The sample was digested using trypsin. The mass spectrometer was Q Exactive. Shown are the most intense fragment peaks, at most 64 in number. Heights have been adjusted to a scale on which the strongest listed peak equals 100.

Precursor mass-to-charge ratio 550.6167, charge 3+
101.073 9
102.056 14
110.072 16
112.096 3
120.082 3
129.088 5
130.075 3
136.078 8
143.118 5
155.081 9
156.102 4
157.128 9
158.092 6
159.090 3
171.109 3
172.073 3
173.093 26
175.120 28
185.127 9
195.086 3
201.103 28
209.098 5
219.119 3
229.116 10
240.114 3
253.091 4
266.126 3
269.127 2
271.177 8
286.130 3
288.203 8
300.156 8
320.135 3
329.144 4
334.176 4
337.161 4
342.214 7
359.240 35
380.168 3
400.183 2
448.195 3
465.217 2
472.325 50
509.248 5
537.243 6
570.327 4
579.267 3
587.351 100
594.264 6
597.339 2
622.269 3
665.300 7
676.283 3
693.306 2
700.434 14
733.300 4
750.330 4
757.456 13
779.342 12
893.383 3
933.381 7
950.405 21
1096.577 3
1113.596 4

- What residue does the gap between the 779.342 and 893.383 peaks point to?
  The gap amounts to 114.041; the matching residue is asparagine (N) at residue mass 114.043.

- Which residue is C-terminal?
  R = arginine.

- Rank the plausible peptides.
  AEQAHGANNGLDIALR (high)

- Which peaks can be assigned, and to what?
  175.12 -> y1; 288.20 -> y2; 359.24 -> y3; 472.33 -> y4; 587.35 -> y5; 700.43 -> y6; 757.46 -> y7; 1113.60 -> y11; 329.14 -> b3; 400.18 -> b4; 537.24 -> b5; 269.13 -> b5 2+; 594.26 -> b6; 665.30 -> b7; 779.34 -> b8; 893.38 -> b9; 950.41 -> b10; 158.09 -> y1-NH3; 271.18 -> y2-NH3; 342.21 -> y3-NH3; 570.33 -> y5-NH3; 1096.58 -> y11-NH3; 933.38 -> b10-NH3; 173.09 -> a2; 509.25 -> a5; 172.07 -> NG internal; 185.13 -> IA internal; 195.09 -> HG internal; 266.13 -> AHG internal; 300.16 -> DIA internal; 337.16 -> QAH internal; 380.17 -> HGAN internal; 102.06 -> Imm-E; 110.07 -> Imm-H

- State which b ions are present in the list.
  b3, b4, b5, b6, b7, b8, b9 and b10.

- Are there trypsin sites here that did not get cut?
  No missed sites.